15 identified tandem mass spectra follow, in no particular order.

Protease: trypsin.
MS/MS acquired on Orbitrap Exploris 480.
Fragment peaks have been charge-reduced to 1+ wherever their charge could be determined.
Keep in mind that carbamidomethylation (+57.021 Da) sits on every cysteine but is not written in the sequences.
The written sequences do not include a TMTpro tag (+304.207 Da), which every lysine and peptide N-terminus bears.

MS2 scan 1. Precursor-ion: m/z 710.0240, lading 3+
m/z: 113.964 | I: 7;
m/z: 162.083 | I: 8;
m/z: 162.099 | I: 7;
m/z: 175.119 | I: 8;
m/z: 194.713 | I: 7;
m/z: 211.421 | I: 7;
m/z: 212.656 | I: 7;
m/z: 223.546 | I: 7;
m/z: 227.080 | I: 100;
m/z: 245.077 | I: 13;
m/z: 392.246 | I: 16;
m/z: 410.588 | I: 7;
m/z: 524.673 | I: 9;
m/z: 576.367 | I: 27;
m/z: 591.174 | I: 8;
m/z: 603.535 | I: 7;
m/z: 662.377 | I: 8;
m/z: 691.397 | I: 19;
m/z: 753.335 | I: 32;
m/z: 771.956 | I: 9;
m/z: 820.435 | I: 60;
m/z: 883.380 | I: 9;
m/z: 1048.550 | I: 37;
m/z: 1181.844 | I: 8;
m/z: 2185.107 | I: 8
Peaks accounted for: y(1) +R (175.119) | y(6) (753.335) | b(1) +S (392.246) | b(3) +LA (576.367) | b(4) +D (691.397) | b(5) +E (820.435) | b(7) +LD (1048.550) | DE internal (245.077)
Best match: SLADELDVVEGMQFDR
Chance of being right: 90%
Competing matches: n/a
Formula: C85[13C]7H147N21[15N]2O32S | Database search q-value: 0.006 | Residues the ladder does not order: L2-A3, L6-D7, V8-E10, G11-D15

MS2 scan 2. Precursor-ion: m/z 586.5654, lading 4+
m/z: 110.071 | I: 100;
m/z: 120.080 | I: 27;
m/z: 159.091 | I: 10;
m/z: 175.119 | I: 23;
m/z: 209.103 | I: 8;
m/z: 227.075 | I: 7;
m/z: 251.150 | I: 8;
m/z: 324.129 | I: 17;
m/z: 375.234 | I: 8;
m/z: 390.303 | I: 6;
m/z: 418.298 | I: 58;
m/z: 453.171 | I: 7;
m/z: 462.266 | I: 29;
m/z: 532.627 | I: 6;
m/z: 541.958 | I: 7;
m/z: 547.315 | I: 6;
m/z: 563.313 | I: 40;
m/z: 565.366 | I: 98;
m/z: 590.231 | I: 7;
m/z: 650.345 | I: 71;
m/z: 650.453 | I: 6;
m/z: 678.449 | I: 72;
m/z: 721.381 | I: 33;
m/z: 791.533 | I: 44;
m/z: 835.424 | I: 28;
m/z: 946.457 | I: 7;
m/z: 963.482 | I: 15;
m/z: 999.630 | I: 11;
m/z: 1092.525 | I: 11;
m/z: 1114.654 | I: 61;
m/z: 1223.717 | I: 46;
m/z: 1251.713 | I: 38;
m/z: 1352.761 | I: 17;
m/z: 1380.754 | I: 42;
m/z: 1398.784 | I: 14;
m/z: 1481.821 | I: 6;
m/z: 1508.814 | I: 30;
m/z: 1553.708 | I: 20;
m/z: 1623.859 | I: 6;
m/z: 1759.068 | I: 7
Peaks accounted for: y(1) +R (175.119) | y(3) +TV (375.234) | y(4) +S (462.266) | y(5) +T (563.313) | y(6) +S (650.345) | y(7) +A (721.381) | y(8) +N (835.424) | y(9) +Q (963.482) | y(10) +E (1092.525) | b(1) +I (418.298) | b(2) +F (565.366) | b(3) +I (678.449) | b(4) +L (791.533) | b(6) +HA (999.630) | b(7) +D (1114.654) | b(8) +H (1251.713) | b(9) +E (1380.754) | b(10) +Q (1508.814) | y(9)-17 (946.457) | a(1) (390.303) | a(3) (650.453) | a(8) (1223.717) | a(9) (1352.761) | HA internal (209.103) | LH internal (251.150) | HAD internal (324.129) | ADHE internal (453.171) | immonium H (110.071) | immonium F (120.080)
Best match: IFILHADHEQNASTSTVR
Chance of being right: 99%
Competing matches: n/a
Formula: C96[13C]7H164N28[15N]2O32 | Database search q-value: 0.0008 | Residues the ladder does not order: H5-A6, T16-V17

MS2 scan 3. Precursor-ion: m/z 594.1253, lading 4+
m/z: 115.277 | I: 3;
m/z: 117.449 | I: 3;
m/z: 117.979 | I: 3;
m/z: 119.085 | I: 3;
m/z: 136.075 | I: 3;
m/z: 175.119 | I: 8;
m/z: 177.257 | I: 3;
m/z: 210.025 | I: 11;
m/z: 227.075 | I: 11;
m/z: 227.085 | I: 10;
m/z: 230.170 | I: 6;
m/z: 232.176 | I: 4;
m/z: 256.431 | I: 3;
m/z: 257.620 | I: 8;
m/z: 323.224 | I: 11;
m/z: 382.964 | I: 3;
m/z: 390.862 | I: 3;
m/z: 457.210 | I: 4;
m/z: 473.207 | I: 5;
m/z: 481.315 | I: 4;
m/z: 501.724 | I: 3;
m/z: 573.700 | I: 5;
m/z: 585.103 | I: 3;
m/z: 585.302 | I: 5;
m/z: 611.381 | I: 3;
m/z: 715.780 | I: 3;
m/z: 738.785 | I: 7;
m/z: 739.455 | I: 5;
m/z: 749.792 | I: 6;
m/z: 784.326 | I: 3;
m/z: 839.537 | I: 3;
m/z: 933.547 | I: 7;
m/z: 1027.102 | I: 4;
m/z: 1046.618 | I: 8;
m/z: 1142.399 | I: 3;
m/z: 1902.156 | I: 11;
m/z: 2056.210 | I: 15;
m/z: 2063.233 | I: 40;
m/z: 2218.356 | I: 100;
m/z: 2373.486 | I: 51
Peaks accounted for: y(1) +R (175.119) | y(8) (933.547) | b(9) (1902.156) | p (2373.486) | immonium Y (136.075)
Best match: VKKGDIYNAVVVR
Chance of being right: 90%
Competing matches: n/a
Formula: C90[13C]21H188N22[15N]6O27 | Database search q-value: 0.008 | Residues the ladder does not order: V1-D5, I6-A9

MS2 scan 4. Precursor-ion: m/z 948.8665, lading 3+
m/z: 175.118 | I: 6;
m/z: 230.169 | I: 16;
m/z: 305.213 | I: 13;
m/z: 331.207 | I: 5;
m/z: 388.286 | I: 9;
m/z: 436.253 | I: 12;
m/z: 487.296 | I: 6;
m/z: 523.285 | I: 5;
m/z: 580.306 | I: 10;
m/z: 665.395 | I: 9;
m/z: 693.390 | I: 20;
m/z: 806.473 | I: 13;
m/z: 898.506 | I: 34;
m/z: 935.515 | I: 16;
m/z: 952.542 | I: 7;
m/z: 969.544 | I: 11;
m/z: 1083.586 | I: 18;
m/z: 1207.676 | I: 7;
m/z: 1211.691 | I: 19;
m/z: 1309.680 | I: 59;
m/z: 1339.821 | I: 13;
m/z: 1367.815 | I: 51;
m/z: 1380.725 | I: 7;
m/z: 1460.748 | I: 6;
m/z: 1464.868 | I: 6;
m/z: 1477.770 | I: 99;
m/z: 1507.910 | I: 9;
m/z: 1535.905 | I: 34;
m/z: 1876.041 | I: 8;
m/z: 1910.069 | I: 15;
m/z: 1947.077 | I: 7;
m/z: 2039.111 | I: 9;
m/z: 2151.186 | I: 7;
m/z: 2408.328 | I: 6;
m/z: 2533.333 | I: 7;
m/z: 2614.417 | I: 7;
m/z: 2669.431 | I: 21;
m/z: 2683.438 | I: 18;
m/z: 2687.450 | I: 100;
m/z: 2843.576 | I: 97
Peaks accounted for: y(1) +R (175.118) | y(3) +VG (331.207) | y(5) +GV (487.296) | y(9) (898.506) | y(10) +A (969.544) | y(11) +N (1083.586) | y(13) +PE (1309.680) | y(14) +A (1380.725) | y(15) +P (1477.770) | y(16) +K (1910.069) | y(17) +E (2039.111) | b(1) +M (436.253) | b(2) +S (523.285) | b(5) +AIV (806.473) | b(6) +E (935.515) | b(7) +K (1367.815) | b(8) +P (1464.868) | b(9) +A (1535.905) | b(12) +PEN (1876.041) | b(13) +A (1947.077) | y(15)-17 (1460.748) | a(7) (1339.821) | a(9) (1507.910) | whole tag (305.213)
Best match: MSAIVEKPAPENAPSNLGVVGR
Chance of being right: 95%
Competing matches: n/a
Formula: C112[13C]14H212N30[15N]4O37S | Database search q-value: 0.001 | Residues the ladder does not order: A3-V5, P10-E11, P14-L17, G18-V19, V20-G21

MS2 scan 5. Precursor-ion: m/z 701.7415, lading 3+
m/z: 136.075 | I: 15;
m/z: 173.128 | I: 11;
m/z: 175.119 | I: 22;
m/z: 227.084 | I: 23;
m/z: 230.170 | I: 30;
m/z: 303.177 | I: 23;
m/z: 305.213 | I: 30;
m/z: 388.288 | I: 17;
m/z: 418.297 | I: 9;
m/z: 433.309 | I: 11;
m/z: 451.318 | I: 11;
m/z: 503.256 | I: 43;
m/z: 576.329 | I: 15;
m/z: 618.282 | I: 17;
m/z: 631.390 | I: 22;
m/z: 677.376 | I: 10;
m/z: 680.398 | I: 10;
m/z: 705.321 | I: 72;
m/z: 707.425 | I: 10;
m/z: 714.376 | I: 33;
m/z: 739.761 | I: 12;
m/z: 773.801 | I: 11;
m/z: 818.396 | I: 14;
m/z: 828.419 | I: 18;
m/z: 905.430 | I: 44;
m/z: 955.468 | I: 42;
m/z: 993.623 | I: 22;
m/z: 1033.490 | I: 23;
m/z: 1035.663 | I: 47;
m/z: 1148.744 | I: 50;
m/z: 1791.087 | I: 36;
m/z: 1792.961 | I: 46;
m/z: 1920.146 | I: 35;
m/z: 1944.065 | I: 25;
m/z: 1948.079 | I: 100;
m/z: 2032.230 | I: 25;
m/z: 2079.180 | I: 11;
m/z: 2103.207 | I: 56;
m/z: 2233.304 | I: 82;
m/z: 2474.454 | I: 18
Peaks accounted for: y(1) +K (451.318) | y(6) (1035.663) | y(7) +I (1148.744) | b(3) +GVD (576.329) | b(4) +T (677.376) | b(6) +YD (955.468) | a(2) (433.309) | p (2103.207) | immonium Y (136.075) | whole tag (305.213)
Best match: GVDTYDIPAFLRK
Chance of being right: 90%
Competing matches: n/a
Formula: C85[13C]14H157N19[15N]4O26 | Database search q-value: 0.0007 | Residues the ladder does not order: G1-D3, Y5-D6, P8-R12

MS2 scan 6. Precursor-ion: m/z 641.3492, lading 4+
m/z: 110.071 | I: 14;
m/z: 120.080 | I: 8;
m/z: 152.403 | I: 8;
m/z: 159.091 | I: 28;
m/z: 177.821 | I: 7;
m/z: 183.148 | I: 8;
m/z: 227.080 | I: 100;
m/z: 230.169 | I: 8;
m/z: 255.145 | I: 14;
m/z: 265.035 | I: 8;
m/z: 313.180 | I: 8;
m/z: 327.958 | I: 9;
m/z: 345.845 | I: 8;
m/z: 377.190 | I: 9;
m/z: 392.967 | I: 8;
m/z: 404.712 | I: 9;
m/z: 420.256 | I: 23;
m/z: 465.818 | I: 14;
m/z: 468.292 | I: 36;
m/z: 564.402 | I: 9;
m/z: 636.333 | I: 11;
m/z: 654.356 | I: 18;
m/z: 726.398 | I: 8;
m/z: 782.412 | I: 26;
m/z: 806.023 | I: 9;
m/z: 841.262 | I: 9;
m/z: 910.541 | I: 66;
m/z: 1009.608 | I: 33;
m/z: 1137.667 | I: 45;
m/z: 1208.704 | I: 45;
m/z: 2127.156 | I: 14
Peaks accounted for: y(4) (468.292) | y(6) +GE (654.356) | y(8) +GA (782.412) | b(5)(2+) (420.256) | b(6) +A (910.541) | b(7) +V (1009.608) | b(8) +Q (1137.667) | b(9) +A (1208.704) | y(2)-17 (255.145) | immonium H (110.071) | immonium W (159.091)
Best match: VIGHQAVQAWADSLGAGEPVPR
Chance of being right: 90%
Competing matches: n/a
Formula: C108[13C]7H181N31[15N]2O33 | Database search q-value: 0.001 | Residues the ladder does not order: V1-Q5, W10-L14, G15-A16, G17-E18, P19-R22

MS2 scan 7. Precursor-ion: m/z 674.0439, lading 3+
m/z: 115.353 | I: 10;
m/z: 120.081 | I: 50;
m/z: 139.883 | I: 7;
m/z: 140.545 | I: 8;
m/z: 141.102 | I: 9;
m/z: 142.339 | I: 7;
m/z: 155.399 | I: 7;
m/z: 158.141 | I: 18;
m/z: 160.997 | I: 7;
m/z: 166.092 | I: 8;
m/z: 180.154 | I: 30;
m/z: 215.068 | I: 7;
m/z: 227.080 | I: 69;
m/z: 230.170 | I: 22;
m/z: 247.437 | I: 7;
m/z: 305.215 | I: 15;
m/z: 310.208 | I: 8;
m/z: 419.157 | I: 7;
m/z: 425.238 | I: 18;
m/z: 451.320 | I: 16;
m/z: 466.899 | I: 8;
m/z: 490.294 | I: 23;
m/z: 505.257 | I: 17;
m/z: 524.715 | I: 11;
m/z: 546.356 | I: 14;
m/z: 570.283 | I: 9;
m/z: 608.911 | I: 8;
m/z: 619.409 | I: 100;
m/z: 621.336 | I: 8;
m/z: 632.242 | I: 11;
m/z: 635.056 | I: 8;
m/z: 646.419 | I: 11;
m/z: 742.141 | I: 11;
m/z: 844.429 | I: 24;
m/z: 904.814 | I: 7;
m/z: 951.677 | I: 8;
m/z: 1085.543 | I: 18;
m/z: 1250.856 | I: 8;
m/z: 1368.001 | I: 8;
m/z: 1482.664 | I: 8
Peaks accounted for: y(1) +K (451.320) | y(3) +PA (619.409) | y(3)(2+) (310.208) | b(2) +AN (490.294) | b(3) +M (621.336) | immonium F (120.081) | whole tag (305.215)
Best match: ANMASTFGVFAPAK
Chance of being right: 90%
Competing matches: n/a
Formula: C80[13C]14H148N18[15N]4O24S | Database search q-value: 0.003 | Residues the ladder does not order: A1-N2, A4-A11, P12-A13

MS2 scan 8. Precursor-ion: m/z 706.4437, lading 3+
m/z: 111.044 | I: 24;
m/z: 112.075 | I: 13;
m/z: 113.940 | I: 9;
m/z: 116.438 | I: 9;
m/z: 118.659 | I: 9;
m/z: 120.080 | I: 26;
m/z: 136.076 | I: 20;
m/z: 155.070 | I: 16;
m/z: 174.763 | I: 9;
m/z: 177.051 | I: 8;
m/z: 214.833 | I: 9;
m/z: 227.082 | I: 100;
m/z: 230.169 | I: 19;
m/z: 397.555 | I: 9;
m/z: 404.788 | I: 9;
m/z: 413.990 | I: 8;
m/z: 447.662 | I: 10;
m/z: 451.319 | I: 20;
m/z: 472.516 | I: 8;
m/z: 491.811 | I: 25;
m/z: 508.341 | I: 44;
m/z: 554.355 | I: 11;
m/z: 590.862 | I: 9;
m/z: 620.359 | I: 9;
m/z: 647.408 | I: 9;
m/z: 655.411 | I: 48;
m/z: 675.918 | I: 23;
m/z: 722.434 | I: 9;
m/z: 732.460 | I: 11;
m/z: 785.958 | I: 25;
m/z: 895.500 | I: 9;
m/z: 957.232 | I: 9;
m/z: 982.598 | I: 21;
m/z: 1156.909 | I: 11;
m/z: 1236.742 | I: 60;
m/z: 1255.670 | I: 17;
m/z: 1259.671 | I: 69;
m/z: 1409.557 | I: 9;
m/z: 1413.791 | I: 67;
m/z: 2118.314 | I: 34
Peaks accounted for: y(1) +K (451.319) | y(2) +G (508.341) | y(3) +F (655.411) | b(5)(2+) (554.355) | b(6) +E (1236.742) | immonium F (120.080)
Best match: KALADELLFGK
Chance of being right: 99%
Competing matches: n/a
Formula: C80[13C]21H168N16[15N]6O25 | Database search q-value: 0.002 | Residues the ladder does not order: K1-D5

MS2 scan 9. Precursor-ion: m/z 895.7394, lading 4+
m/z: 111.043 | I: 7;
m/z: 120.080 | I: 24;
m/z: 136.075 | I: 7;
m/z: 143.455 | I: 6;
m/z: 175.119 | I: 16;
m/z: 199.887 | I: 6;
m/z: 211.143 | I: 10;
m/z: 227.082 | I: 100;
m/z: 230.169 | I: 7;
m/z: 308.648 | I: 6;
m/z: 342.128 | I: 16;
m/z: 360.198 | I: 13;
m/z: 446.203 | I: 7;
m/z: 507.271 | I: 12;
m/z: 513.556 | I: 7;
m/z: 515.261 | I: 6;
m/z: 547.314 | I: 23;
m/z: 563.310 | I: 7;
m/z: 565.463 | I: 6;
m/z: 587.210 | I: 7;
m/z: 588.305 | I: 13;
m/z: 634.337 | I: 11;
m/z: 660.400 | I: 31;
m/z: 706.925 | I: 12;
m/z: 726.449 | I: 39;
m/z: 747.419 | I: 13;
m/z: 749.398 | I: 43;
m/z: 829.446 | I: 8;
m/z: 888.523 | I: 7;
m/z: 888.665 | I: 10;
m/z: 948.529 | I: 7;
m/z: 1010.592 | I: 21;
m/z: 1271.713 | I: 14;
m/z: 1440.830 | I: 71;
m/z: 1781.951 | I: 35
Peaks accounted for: y(1) +R (175.119) | y(6) (726.449) | y(9) +GQV (1010.592) | b(3) +DVD (634.337) | b(4) +L (747.419) | b(7) +FNK (1440.830) | b(10) +PED (1781.951) | y(13)-18(2+) (749.398) | PI internal (211.143) | PED internal (342.128) | PYGQ internal (446.203) | immonium F (120.080) | immonium Y (136.075)
Best match: DVDLFNKPEDIAVMNPYGQVPILVER
Chance of being right: 90%
Competing matches: n/a
Formula: C150[13C]14H261N35[15N]4O47S | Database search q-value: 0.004 | Residues the ladder does not order: D1-D3, F5-K7, P8-D10, I11-Y17, G18-V20, P21-E25

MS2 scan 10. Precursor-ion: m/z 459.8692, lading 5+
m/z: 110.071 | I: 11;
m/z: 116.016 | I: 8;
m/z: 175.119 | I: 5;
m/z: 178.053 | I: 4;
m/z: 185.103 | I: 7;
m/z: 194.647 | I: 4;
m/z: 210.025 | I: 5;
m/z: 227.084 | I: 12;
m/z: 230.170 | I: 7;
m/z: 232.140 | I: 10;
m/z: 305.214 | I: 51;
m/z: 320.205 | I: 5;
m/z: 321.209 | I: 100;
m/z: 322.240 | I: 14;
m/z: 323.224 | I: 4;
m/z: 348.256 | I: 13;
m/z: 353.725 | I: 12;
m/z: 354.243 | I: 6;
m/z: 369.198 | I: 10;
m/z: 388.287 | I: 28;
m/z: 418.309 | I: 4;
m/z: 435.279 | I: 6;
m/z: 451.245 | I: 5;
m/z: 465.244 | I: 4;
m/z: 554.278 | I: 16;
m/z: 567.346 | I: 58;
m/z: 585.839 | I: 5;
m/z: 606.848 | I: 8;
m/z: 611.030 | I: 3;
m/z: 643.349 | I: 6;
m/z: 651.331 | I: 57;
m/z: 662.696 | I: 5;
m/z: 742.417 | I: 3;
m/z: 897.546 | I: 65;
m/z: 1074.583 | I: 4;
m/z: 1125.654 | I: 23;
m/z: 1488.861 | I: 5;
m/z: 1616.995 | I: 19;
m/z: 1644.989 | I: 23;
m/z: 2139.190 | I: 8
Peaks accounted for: y(1) +R (175.119) | y(2) +G (232.140) | y(3) +H (369.198) | y(3)(2+) (185.103) | y(5) +GQ (554.278) | y(6) +P (651.331) | y(8)(2+) +SK (585.839) | y(9)(2+) +D (643.349) | y(11)(3+) +KL (611.030) | b(1) +C (465.244) | b(2) +K (897.546) | b(4) +LD (1125.654) | b(5)(2+) +S (606.848) | b(6) +K (1644.989) | a(6) (1616.995) | immonium H (110.071) | whole tag (305.214)
Best match: CKLDSKPGQHGR
Chance of being right: 99%
Competing matches: n/a
Formula: C80[13C]21H170N24[15N]6O27S | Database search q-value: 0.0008 | Residues the ladder does not order: G8-Q9

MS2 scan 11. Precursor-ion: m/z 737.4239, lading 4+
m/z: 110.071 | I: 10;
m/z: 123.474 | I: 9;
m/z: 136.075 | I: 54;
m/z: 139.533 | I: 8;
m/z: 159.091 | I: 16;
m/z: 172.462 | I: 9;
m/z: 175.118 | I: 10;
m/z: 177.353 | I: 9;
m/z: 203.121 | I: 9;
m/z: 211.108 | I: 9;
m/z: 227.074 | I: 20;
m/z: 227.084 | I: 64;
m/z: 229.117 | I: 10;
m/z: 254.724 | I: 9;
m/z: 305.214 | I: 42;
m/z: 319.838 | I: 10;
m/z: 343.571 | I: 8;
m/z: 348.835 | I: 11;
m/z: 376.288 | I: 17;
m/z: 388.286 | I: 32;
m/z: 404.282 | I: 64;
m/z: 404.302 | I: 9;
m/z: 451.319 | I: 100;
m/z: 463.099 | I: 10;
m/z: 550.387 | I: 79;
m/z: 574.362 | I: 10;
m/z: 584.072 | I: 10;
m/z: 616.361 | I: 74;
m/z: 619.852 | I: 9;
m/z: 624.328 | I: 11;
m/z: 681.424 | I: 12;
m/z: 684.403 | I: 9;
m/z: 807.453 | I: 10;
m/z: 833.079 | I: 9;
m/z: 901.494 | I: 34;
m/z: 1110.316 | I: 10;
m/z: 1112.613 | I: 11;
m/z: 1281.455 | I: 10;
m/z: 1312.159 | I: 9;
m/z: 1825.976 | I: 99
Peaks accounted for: y(1) +K (451.319) | y(2) +V (550.387) | y(3) +M (681.424) | b(1) +V (404.282) | b(3) +PD (616.361) | b(6) +IGD (901.494) | b(11) (1825.976) | a(1) (376.288) | DI internal (229.117) | immonium Y (136.075) | whole tag (305.214)
Best match: VPDIGDYKDVDVIEVMVK
Chance of being right: 90%
Competing matches: n/a
Formula: C115[13C]21H223N23[15N]6O39S | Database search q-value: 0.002 | Residues the ladder does not order: P2-D3, I4-D6, Y7-D11, V12-V15

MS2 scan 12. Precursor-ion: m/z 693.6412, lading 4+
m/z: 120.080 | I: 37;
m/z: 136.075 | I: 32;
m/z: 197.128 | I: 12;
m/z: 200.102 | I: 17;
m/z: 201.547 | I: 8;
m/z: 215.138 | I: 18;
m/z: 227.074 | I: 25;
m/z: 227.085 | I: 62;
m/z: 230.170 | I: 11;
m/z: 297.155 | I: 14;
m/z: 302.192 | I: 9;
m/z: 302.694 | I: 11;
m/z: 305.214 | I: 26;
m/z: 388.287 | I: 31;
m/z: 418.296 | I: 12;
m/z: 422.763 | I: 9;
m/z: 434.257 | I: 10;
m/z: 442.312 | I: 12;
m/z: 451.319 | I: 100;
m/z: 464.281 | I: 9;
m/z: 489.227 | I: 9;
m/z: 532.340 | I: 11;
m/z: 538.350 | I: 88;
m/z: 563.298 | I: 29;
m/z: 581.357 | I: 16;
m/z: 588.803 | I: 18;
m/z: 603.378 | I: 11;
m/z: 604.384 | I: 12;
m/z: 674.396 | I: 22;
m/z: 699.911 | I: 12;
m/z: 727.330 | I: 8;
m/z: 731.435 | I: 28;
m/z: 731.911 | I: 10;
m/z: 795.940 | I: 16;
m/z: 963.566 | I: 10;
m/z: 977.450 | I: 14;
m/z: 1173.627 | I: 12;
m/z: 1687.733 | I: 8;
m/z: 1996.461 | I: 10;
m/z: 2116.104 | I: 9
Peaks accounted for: y(1) +K (451.319) | y(2) +S (538.350) | b(1) +L (418.296) | b(2) +N (532.340) | b(3) +A (603.378) | b(4) +Q (731.435) | immonium Y (136.075) | whole tag (305.214)
Best match: LNAQLTELTDQQAAYIGVSK
Chance of being right: 90%
Competing matches: n/a
Formula: C110[13C]14H205N27[15N]4O39 | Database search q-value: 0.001 | Residues the ladder does not order: L5-V18

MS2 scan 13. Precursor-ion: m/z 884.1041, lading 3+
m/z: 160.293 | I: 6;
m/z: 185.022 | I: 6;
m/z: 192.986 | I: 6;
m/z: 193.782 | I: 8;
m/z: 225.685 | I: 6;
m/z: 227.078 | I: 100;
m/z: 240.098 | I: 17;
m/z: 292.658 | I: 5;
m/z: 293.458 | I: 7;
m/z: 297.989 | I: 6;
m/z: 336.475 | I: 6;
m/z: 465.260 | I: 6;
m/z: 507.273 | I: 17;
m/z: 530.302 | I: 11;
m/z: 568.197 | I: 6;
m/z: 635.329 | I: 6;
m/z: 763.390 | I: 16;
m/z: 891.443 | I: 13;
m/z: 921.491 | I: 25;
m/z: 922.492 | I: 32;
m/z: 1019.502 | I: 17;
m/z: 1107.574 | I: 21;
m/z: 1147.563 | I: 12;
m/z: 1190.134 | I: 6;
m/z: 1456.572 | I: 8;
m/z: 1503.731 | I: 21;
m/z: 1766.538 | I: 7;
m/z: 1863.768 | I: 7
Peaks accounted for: y(4) (530.302) | y(7) +PFF (921.491) | y(13) (1503.731) | b(2) +SD (507.273) | b(3) +Q (635.329) | b(4) +Q (763.390) | b(5) +Q (891.443) | b(6) +Q (1019.502) | b(7) +Q (1147.563)
Best match: SDQQQQQPGQDGQPFFNIQR
Chance of being right: 90%
Competing matches: n/a
Formula: C107[13C]7H173N33[15N]2O38 | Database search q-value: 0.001 | Residues the ladder does not order: S1-D2, P8-Q13, P14-F16, N17-R20

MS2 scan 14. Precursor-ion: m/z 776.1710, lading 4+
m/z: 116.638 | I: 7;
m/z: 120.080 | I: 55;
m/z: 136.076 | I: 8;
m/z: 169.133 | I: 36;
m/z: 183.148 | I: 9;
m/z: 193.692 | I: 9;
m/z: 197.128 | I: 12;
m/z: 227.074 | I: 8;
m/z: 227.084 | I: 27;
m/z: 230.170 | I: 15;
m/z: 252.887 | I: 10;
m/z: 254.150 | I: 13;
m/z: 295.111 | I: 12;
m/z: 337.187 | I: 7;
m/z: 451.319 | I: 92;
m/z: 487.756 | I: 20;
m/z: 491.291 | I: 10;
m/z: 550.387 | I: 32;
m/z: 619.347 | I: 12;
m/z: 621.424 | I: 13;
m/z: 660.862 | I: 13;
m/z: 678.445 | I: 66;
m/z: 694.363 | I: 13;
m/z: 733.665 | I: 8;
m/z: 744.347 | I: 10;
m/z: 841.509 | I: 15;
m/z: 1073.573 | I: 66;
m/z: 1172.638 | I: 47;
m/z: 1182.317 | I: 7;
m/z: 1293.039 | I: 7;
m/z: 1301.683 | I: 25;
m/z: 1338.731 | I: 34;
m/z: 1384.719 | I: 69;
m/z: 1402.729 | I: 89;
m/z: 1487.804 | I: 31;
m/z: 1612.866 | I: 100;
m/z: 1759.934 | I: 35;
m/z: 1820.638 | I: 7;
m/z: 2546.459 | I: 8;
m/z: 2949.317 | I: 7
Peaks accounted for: y(1) +K (451.319) | y(2) +V (550.387) | y(3) +A (621.424) | y(4) +G (678.445) | y(5) +Y (841.509) | b(6)(2+) (487.756) | b(7) +V (1073.573) | b(8) +V (1172.638) | b(9) +E (1301.683) | b(10) +T (1402.729) | b(12) +PI (1612.866) | b(13) +F (1759.934) | y(7)-18(2+) (491.291) | b(10)-64 (1338.731) | b(10)-18 (1384.719) | PV-28 internal (169.133) | PV internal (197.128) | PVG internal (254.150) | FM(+15.99) internal (295.111) | immonium F (120.080) | immonium Y (136.076)
Best match: M(+15.99)TLNHGVVETPIFM(+15.99)PVGTYGAVK
Chance of being right: 98%
Competing matches: n/a
Formula: C128[13C]14H227N29[15N]4O39S2 | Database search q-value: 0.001 | Residues the ladder does not order: M1-G6, P11-I12, M14-T18

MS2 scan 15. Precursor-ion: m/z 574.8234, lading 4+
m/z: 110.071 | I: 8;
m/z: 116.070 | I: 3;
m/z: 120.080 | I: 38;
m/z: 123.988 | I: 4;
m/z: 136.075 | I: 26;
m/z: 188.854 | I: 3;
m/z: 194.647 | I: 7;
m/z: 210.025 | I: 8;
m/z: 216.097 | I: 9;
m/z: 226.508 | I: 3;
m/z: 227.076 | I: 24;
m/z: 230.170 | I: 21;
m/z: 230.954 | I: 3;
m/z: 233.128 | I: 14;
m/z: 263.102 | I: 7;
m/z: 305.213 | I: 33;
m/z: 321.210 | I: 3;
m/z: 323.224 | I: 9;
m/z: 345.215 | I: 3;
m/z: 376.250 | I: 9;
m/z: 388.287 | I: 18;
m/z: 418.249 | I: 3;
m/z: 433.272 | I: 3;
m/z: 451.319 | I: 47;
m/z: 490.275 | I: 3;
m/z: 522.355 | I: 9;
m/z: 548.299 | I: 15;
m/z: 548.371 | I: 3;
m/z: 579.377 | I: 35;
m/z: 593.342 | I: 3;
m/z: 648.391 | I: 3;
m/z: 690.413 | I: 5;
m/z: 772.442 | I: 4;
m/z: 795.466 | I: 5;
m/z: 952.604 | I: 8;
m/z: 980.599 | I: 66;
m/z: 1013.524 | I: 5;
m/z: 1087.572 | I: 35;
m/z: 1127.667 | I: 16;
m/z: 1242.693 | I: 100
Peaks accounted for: y(1) +K (451.319) | y(2) +A (522.355) | y(3) +G (579.377) | b(1) +A (376.250) | b(2) +G (433.272) | b(3) +D (548.299) | b(4) +K (980.599) | b(5) +F (1127.667) | b(6) +D (1242.693) | y(4)-17 (690.413) | a(4) (952.604) | SQ internal (216.097) | FD internal (263.102) | immonium F (120.080) | immonium Y (136.075) | whole tag (305.213)
Best match: AGDKFDPYSQGAK
Chance of being right: 99%
Competing matches: n/a
Formula: C85[13C]21H165N19[15N]6O30 | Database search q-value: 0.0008 | Residues the ladder does not order: P7-Q10